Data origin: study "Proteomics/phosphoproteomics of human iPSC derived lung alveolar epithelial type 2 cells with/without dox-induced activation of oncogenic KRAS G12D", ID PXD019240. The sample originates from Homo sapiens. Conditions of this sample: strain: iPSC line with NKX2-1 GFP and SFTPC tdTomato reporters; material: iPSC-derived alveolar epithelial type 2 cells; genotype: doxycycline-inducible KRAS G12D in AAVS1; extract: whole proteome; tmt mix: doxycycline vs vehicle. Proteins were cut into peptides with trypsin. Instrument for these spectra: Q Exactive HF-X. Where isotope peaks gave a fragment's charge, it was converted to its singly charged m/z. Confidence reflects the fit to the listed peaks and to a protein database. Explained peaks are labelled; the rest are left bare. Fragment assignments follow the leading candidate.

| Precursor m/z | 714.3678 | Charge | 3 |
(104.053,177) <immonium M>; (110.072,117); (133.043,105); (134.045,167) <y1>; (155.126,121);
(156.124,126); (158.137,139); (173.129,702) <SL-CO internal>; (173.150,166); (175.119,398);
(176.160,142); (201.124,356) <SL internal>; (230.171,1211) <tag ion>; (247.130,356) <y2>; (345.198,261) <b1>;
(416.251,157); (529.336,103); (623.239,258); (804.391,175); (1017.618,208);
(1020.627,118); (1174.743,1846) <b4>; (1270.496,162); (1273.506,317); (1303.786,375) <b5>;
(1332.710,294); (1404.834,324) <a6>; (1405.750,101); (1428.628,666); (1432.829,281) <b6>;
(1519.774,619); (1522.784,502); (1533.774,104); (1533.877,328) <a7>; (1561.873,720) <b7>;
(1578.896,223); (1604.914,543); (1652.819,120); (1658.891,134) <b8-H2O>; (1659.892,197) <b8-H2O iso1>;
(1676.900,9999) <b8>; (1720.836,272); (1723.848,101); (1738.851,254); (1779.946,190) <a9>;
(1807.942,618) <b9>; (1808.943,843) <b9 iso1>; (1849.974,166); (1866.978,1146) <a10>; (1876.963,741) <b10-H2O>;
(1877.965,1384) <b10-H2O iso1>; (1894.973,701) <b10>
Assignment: (+229.16)-DK(+229.16)K(+229.16)DEEEDMSLD
ID confidence: 99%
Theoretical neutral mass: 2140.0814 Da | Precursor error: +0.1 ppm | Intensity explained: 77% | Bonds covered: 9 of 11 | Protein match: Proteasomal ubiquitin receptor ADRM1 (ADRM1, Q16186) | Taxon: Homo sapiens | Observed mass: 2140.082 Da | Order not shown by the fragments: K2-D4